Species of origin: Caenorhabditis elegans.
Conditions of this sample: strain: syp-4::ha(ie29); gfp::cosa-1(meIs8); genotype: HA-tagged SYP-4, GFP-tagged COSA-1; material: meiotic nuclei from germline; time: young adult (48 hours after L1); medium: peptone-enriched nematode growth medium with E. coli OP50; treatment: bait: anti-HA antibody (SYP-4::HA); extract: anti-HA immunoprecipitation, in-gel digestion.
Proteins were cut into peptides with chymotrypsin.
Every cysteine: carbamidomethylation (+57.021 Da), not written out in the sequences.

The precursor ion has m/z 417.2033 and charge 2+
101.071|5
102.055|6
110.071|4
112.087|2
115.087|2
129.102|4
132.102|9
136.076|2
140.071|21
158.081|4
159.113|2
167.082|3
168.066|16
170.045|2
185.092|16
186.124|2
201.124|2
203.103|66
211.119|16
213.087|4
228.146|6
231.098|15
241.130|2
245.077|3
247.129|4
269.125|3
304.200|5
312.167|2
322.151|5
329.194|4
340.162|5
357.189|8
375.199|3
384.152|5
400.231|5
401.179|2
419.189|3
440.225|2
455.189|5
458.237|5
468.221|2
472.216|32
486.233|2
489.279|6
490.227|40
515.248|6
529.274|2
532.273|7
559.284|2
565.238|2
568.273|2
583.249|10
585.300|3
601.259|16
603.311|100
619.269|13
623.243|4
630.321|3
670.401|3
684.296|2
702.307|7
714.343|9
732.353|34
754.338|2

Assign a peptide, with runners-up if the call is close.
TEAREDL 99%

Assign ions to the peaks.
102.06 immonium E
112.09 immonium R-NH3
132.10 y1
203.10 a2
213.09 b2-H2O
228.15 int(AR)
231.10 b2
245.08 int(ED)
247.13 y2
357.19 int(EAR)
401.18 int(RED)
440.23 b4-H2O
458.24 b4
472.22 int(ARED)
486.23 int(EARE)
515.25 y4-NH3
532.27 y4
585.30 y5-H2O
603.31 y5
684.30 b6-H2O
702.31 b6
714.34 y6-H2O
732.35 y6

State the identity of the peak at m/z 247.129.
m/z: 247.129 | Ion: y2 | Description: the last 2 residues (DL), charge 1+

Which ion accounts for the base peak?
m/z 603.311: y5, the last 5 residues (AREDL), charge 1+.

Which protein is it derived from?
Tubulin alpha-2 chain (tba-2, P34690), residues 417 to 423; it is shared, with other genes numbering 3.